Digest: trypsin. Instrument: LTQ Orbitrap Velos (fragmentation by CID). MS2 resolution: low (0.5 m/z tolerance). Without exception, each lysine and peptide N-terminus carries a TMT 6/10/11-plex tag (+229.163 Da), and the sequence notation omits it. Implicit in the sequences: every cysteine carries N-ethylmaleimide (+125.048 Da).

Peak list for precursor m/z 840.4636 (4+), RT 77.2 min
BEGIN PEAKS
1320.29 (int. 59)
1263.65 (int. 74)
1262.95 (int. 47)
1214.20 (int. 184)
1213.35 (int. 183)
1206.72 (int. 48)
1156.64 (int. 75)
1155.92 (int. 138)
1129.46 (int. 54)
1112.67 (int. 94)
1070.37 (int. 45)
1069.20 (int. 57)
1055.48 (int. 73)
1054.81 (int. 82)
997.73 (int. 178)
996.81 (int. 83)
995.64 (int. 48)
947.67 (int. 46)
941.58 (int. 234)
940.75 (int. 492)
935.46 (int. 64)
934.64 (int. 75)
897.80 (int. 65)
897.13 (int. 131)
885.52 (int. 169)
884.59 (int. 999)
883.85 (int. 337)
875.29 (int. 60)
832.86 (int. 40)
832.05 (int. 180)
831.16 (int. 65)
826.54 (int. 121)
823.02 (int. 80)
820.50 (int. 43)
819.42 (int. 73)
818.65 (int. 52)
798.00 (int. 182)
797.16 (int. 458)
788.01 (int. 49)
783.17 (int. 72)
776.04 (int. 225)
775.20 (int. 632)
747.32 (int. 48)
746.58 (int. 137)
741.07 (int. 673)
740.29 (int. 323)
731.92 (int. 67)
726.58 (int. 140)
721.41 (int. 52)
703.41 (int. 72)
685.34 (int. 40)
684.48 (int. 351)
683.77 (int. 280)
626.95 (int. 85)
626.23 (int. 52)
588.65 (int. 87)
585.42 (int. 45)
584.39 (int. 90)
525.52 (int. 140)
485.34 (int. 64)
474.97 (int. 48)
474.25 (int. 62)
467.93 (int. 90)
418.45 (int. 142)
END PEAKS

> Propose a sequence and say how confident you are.
  AAIVHNVDSDDLISMGSNDIDTLKK, probability 99%

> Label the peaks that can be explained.
- 418.45: b6^2
- 467.93: b7^2
- 485.34: b3
- 525.52: b8^2
- 584.39: b4
- 585.42: b4 isotope
- 588.65: y6^2
- 683.77: b11^2
- 721.41: b5
- 740.29: b12^2
- 746.58: y9^2
- 775.20: y10^2
- 797.16: b13^2
- 883.85: y12^2
- 897.13: b15-H2O^2
- 940.75: y13^2
- 947.67: y4
- 996.81: y23^3 or y14^2
- 1054.81: y15^2
- 1155.92: y17^2
- 1206.72: b21^2
- 1213.35: y18^2
- 1262.95: y19^2

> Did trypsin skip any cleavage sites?
1 found, after K24.

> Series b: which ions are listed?
b3, b4, b5, b6, b7, b8, b11, b12, b13 and b21.